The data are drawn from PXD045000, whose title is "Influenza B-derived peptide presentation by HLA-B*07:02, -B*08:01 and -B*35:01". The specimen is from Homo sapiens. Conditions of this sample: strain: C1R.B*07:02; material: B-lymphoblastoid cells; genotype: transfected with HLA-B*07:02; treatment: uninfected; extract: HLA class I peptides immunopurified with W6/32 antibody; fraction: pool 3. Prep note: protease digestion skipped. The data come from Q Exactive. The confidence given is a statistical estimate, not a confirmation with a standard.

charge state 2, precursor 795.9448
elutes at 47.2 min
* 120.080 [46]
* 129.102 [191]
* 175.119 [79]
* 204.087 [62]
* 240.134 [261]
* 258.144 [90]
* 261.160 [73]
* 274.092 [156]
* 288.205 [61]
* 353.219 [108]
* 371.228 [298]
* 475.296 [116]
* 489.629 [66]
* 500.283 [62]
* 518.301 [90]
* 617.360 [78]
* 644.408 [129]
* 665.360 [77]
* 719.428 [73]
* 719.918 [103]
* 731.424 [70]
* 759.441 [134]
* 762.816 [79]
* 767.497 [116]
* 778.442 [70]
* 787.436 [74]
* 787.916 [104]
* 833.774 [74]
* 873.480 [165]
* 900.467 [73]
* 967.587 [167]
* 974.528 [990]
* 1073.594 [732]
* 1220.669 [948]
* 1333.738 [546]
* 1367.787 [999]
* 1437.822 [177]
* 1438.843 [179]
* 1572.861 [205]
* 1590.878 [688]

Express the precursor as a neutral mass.
By the relation M = (m/z − 1.00728) × 2, M is 1589.875 Da.

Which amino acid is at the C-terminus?
R (arginine).

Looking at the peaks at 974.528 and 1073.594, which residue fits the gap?
They sit 99.066 apart, and that matches valine (V) (residue mass 99.068).

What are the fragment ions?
{"imm. F": 120.08, "y1": 175.12, "b2-H2O": 240.13, "b2": 258.14, "internal LF": 261.16, "y2": 288.21, "b3-H2O": 353.22, "b3": 371.23, "b4-H2O": 500.28, "b4": 518.30, "b5": 617.36, "y6": 644.41, "y13++": 731.42, "y7": 759.44, "precursor-NH3++": 787.44, "y8": 873.48, "y9": 974.53, "y10": 1073.59, "y11": 1220.67, "y12": 1333.74, "precursor": 1590.88}

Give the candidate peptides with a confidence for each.
EKLFVTNDAATILR - 0.99